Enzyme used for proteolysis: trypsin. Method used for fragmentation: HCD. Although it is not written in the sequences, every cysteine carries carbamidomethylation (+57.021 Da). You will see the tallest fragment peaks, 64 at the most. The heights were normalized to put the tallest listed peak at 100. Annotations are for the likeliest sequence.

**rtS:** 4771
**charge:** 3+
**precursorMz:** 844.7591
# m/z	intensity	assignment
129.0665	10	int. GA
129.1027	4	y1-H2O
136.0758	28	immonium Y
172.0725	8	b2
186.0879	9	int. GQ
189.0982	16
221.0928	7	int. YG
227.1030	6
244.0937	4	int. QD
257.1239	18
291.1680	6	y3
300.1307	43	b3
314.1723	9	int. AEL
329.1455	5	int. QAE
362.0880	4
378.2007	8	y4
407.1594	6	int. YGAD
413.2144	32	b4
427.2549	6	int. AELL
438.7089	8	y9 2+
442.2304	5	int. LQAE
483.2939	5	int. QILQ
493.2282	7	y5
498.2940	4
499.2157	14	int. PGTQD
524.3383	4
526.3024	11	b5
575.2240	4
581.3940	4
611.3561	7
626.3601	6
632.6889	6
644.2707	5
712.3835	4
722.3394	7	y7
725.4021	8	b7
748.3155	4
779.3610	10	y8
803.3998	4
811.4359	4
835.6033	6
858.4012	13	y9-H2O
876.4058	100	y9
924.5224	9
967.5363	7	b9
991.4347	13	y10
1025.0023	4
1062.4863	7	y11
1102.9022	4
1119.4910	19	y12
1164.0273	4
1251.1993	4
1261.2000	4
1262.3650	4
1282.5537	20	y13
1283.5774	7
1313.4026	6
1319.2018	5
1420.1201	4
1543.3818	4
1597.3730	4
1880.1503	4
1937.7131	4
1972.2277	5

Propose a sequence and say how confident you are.
[Carbamyl]-AGQILQAELLAVYGADPGTQDSSGK (0.99)